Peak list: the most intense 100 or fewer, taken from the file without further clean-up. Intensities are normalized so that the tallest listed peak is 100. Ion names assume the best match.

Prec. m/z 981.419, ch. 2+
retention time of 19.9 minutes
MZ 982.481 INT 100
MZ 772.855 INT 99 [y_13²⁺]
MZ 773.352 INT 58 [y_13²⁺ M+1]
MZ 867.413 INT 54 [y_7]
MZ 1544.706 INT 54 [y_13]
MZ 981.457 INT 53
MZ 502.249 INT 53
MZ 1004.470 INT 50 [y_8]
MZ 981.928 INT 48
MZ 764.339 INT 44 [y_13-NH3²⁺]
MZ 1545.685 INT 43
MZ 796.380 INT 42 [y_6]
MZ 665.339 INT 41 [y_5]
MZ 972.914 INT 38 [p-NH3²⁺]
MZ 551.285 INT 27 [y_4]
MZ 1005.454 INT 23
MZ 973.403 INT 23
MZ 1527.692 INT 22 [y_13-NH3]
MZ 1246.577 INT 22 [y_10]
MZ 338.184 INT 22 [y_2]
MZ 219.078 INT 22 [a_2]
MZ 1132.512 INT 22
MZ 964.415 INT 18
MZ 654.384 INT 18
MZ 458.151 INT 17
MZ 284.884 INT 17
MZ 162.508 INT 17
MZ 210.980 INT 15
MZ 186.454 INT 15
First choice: DMGNPSNNQHAMNNVYR
Confidence: secure
PTMs: none; Molecular formula: C78H120N28O28S2; Bond coverage: 8 of 16; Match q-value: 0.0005; Neutral mass: 1960.823 Da; Order not fixed by the main ion series: D1-N4, P5-N7, N8-Q9, N14-V15, Y16-R17

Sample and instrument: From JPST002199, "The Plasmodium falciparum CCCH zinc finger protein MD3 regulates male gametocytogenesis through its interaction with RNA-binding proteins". Conditions of this sample: organism: Plasmodium falciparum. Protease used: trypsin. Fragment ions were generated by HCD.